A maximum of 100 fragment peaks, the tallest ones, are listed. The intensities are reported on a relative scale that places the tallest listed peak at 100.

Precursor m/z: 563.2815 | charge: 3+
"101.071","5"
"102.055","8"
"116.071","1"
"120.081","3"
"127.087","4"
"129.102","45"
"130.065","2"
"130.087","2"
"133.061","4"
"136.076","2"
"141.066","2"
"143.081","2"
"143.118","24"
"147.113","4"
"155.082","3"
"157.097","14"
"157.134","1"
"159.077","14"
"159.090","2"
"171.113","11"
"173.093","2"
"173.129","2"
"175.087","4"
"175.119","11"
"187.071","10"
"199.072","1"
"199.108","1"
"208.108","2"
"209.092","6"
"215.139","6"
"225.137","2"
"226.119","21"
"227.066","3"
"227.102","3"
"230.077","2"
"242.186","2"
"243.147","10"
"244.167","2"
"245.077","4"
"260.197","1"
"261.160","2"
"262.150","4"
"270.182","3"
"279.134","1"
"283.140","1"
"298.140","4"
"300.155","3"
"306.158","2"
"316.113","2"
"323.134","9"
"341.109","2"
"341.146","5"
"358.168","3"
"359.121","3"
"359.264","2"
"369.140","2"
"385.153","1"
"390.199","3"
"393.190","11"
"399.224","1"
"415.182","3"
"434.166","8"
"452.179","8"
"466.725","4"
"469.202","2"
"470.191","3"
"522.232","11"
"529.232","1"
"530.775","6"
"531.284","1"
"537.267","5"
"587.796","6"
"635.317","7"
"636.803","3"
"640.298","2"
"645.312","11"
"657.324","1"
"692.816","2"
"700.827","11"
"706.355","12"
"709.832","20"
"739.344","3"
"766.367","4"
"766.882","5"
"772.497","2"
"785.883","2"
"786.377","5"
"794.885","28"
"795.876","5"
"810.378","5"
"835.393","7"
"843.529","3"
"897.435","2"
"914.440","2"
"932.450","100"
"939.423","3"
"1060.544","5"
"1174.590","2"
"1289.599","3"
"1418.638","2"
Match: VGIEDNKPEAIESMR, 99%
Mods: none
Error: -1.2 ppm
Intensity explained: 67%
Bond coverage: 14 of 14
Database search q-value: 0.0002
Precursor neutral mass: 1686.823 Da
Specificity: one end was not made by the enzyme
Ions assigned: 932.450 y8; 129.102 a2; 794.885 y14++; 143.118 int GI-CO; 709.832 y12++; 157.097 b2; 706.355 y6; 175.119 y1; 171.113 int GI; 700.827 y12-H2O++; 522.232 y4; 645.312 y11++; 393.190 y3; 243.147 int NK; 102.055 imm. E; 835.393 y7; 635.317 y5; 530.775 y9++; 209.092 int PE-H2O; 587.796 y10++; 1060.544 y9; 786.377 y14-NH3++; 466.725 y8++; 766.367 y13++; 298.140 int PEA; 245.077 int ED; 227.102 int PE; 227.066 int ED-H2O; 359.121 int EDN; 270.182 b3; 415.182 int GIED; 636.803 y11-NH3++; 300.155 int GIE; 341.109 int EDN-H2O; 1174.590 y10; 785.883 y14-H2O++; 914.440 y8-H2O; 306.158 y2; 230.077 int DN; 242.186 a3; 399.224 b4; 199.108 int PE-CO

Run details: Peptides were generated by digestion with trypsin. Recorded with HCD fragmentation (instrument: Q Exactive HF).